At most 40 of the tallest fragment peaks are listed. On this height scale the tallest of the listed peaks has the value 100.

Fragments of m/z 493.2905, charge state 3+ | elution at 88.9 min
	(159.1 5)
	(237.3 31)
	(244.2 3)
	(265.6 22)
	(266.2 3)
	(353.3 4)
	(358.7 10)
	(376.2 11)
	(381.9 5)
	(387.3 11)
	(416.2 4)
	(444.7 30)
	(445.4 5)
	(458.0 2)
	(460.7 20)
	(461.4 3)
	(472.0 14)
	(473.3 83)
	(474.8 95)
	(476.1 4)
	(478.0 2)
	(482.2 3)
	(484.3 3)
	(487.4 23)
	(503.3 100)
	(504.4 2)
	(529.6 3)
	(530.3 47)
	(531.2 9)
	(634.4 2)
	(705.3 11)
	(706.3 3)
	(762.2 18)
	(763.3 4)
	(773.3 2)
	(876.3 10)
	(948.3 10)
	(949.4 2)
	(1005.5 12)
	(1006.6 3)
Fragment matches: 376.2: y(1) +K(+229.16); 473.3: y(2) +P; 237.3: y(2)++; 530.3: y(3) +G; 265.6: y(3)++; 358.7: y(4)++ +W; 773.3: y(5) +G; 387.3: y(5)++; 634.4: b(3) +(+229.16)-LQY; 705.3: b(4) +A; 353.3: b(4)++; 762.2: b(5) +G; 381.9: b(5)++; 948.3: b(6) +W; 474.8: b(6)++; 1005.5: b(7) +G; 503.3: b(7)++; 487.4: precursor-H2O+++; 159.1: immonium W; 531.2: y(3) isotope; 706.3: b(4) isotope; 763.3: b(5) isotope; 949.4: b(6) isotope; 1006.6: b(7) isotope
What it could be:
* (+229.16)-LQYAGWGPK(+229.16)	very high, 99%
Calculated monoisotopic mass: 1476.8495 Da
Error: +0.1 ppm
Source protein: A-type potassium channel modulatory protein DPP6 (Dpp6, Q9Z218)
Residues: 181-189
Species: Mus musculus
Measured neutral mass: 1476.850 Da
Stretches of unproven order: L1-Y3

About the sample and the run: The sample comes from Mus musculus. The protein sample was treated with trypsin for digestion. Peptides were fragmented with CID. Fragment tolerance: 0.5 m/z.